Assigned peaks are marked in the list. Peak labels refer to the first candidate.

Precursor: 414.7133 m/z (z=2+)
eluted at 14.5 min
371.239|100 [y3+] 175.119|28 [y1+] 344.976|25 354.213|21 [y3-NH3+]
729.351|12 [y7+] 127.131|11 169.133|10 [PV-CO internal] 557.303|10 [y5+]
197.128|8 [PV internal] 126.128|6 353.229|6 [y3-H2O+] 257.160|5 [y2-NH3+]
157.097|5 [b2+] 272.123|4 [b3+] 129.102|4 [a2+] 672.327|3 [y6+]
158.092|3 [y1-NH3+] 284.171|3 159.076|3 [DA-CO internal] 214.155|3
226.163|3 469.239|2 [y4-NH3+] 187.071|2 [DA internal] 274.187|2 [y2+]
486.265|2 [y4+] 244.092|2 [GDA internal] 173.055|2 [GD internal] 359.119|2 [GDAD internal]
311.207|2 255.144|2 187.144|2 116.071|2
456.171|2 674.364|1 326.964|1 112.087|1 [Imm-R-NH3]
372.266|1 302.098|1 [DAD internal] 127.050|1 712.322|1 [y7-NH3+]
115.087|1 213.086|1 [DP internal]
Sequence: VGDADPVR
How sure: 99%
Next best: none found
Modified residues: none | Formula: C34H57N11O13 | Theoretical neutral mass: 827.4137 Da | Share of listed intensity explained: 79% | Backbone bonds with an ion: 7 of 7 | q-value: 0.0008 | Species: Actinosynnema pretiosum | Precursor neutral mass: 827.412 Da | Order not fixed by the main ion series: none

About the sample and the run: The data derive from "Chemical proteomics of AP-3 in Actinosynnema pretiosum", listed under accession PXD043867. The sample originates from Actinosynnema pretiosum. Sample details: strain: ATCC 31280; material: mycelium cell lysate; genotype: wild type; extract: photoaffinity probe pull-down, streptavidin enrichment; tmt mix: dead-YNE control probe (126) and QG-YNE AP-3 probe (127). enzyme=trypsin. MS/MS on Orbitrap Fusion Lumos, fragmentation by HCD.